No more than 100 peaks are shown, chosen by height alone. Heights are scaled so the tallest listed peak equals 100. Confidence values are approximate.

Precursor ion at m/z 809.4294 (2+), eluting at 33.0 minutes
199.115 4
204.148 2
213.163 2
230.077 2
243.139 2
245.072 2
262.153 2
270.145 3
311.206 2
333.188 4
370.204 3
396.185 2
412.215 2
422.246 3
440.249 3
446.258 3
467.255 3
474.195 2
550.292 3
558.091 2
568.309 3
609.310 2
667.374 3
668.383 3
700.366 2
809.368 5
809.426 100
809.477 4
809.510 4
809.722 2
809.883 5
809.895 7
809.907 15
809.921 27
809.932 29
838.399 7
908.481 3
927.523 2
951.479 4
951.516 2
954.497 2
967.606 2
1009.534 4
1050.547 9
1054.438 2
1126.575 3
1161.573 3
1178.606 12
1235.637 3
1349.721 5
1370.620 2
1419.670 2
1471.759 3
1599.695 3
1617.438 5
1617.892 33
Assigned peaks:
  446.258 y4
  838.399 y7 +NDY
  951.479 y8 +L
  1050.547 y9 +V
  1178.606 y10 +Q
  270.145 b3 +TPA
  440.249 b5 +GL
  568.309 b6 +Q
  667.374 b7 +V
  1009.534 b10 +LND
  1471.759 b14
  1161.573 y10-NH3
  422.246 b5-H2O
  550.292 b6-H2O
  809.426 precursor²⁺
Possible peptides: {"TPAGLQVLNDYLADK": "99%"}
Monoisotopic mass: 1616.8410 Da
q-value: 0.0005

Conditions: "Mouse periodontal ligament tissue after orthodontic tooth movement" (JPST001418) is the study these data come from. Taxonomy: Mus musculus. Experimental condition: strain: C57BL/6J; material: periodontal ligament, distal side (tension); treatment: none (contralateral control molar); time: 14 days. Digestion protease: trypsin. Spectrometer: TripleTOF 5600.